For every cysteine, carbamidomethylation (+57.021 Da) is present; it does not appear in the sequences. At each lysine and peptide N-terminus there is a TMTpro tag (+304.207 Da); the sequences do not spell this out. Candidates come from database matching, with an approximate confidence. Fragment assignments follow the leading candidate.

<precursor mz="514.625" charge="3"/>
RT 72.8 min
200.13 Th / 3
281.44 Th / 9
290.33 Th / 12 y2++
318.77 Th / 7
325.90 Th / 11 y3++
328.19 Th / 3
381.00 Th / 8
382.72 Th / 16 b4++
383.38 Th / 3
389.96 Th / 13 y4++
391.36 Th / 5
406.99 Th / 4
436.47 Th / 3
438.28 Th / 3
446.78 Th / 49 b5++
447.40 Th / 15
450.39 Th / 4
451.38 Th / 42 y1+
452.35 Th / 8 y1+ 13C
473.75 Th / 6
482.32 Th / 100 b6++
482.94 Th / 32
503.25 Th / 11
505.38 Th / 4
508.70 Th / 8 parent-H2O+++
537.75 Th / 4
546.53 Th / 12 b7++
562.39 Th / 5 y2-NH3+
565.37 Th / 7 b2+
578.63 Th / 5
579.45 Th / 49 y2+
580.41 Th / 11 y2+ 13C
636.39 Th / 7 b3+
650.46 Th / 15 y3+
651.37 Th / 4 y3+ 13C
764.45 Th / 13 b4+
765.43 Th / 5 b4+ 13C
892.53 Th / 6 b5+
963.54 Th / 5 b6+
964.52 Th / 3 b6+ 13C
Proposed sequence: MEAQQAQK
Probability: 0.99
Modified residues: only the fixed ones
Matched intensity: 76%
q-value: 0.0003
Protein match: A-kinase anchor protein 12 (AKAP12, Q02952)
Position in protein: 860-867
Protein's organism: Homo sapiens
Precursor neutral mass: 1540.853 Da
Residues whose order the peaks leave open: M1-E2

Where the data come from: Sampled organism(s): Homo sapiens. Recorded for this sample: strain: HEK293A; material: cells; extract: streptavidin pulldown of biotinylated proteins; multiplexed conditions: Galphaq(Q209L)-TurboID, Galphaq(wild type)-TurboID, TurboID-CaaX control. Peptides were generated by digestion with trypsin. Peptides were fragmented with CID and the spectra were recorded on Orbitrap Fusion. Fragment tolerance: 0.5 m/z.